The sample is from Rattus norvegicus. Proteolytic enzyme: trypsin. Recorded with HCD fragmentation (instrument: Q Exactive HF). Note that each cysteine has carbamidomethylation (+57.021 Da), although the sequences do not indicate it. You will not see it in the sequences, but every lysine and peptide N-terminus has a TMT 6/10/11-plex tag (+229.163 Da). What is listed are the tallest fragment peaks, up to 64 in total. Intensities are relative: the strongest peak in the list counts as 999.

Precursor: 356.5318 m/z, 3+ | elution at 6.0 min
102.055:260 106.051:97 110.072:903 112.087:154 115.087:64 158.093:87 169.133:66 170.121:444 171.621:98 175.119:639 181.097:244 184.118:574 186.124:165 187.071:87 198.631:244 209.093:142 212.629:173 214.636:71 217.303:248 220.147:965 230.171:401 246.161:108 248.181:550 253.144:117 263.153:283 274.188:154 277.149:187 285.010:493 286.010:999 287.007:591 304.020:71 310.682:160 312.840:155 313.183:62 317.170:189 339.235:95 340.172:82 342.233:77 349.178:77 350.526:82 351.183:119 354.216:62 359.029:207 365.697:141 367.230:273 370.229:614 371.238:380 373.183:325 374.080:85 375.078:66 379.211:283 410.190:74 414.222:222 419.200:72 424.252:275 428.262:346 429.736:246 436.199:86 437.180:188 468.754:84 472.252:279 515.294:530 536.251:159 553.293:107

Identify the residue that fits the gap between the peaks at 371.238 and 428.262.
The distance between the peaks is 57.024, which fits the residue mass of glycine (G), 57.021.

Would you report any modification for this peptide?
The answer is no.

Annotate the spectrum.
175.119 = y1+ +R; 274.188 = y2+ +V; 371.238 = y3+ +P; 186.124 = y3++; 428.262 = y4+ +G; 214.636 = y4++; 515.294 = y5+ +S; 351.183 = y7++ +GE; 367.230 = b1+ +H; 184.118 = b1++; 424.252 = b2+ +G; 212.629 = b2++; 553.293 = b3+ +E; 277.149 = b3++; 349.178 = b5++ +SG; 158.093 = y1-NH3+; 354.216 = y3-NH3+; 340.172 = b5-H2O++; 339.235 = a1+; 350.526 = precursor-H2O+++; 102.055 = imm. E; 110.072 = imm. H; 112.087 = imm. R-NH3; 230.171 = intact tag

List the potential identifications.
HGESGPVR (almost certain, 99%)

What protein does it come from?
SEC24 homolog D, COPII coat complex component (ENSRNOG00000070921, A0A8I6AII2), residues 375 to 382 (other genes whose proteins hold it: 1).

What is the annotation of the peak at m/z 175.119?
m/z: 175.119 | Ion: y1+ | Description: the last residue (R), charge 1+

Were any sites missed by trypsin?
No site was missed.

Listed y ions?
y1, y2, y3, y4, y5 and y7.